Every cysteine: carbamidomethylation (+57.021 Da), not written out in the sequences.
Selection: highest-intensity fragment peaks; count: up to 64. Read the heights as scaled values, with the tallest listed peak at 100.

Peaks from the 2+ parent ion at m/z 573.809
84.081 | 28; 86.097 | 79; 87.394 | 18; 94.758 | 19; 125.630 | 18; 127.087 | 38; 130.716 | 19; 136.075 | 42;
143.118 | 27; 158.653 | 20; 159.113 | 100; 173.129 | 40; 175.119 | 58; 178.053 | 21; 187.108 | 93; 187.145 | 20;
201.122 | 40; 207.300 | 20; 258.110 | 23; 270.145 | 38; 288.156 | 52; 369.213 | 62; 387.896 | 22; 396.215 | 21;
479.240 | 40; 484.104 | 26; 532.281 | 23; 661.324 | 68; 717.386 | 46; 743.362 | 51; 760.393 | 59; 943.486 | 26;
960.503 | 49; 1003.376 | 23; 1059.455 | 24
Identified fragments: 175.12: y1, 532.28: y4, 661.32: y5, 760.39: y6, 960.50: y8, 187.11: b2, 288.16: b3, 743.36: y6-NH3, 943.49: y8-NH3, 270.15: b3-H2O, 369.21: b4-H2O, 159.11: a2, 173.13: internal VT-CO, 201.12: internal VT
Sequences that fit:
* SVTVVEAK[Carbamyl]DR - 90%
Molecular formula: C47H83N15O18 | Backbone bonds with an ion: 6 of 9 | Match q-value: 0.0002 | From protein: Fimbrial assembly protein PilQ (pilQ, P34750) | Protein's organism: Pseudomonas aeruginosa | Neutral mass: 1145.603 Da

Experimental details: Origin (species): Pseudomonas aeruginosa BWHPSA046. Sample details: strain: PAO1; material: total cell lysate; extract: streptavidin enrichment of desthiobiotin-clicked proteins. The sample was digested using trypsin. Recorded on Q Exactive Plus. Fragment m/z values are singly charged equivalents where a charge could be assigned, and as recorded otherwise.